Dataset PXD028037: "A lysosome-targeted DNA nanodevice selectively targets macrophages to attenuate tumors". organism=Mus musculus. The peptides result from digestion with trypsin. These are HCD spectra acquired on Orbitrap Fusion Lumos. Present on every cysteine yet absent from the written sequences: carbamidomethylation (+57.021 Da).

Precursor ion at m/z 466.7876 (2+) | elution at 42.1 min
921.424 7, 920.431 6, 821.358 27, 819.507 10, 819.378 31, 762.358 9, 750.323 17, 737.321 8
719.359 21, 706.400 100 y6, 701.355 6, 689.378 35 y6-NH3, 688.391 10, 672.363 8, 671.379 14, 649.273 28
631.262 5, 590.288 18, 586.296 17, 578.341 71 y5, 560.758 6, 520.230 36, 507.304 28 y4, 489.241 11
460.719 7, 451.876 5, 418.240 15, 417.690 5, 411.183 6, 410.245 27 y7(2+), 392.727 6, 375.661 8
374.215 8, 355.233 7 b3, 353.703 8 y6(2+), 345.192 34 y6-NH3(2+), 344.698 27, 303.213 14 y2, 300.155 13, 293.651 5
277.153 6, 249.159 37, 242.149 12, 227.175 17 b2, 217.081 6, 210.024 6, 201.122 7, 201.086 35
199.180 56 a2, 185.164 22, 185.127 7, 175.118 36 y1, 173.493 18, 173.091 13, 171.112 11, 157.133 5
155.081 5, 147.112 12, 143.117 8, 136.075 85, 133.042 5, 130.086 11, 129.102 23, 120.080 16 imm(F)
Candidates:
* ILQAGFKR (0.99)
Theoretical neutral mass: 931.5603 Da
Precursor error: +0.3 ppm
Bonds covered: 6 of 7
Protein's organism: Mus musculus
Likely interfering peptide: YLAEVACGDDRK (3+, m/z 466.22): 147.112 is y1 | 277.153 is b2 | 418.240 is y3 | 590.288 is y5 | 750.323 is y6 | 821.358 is y7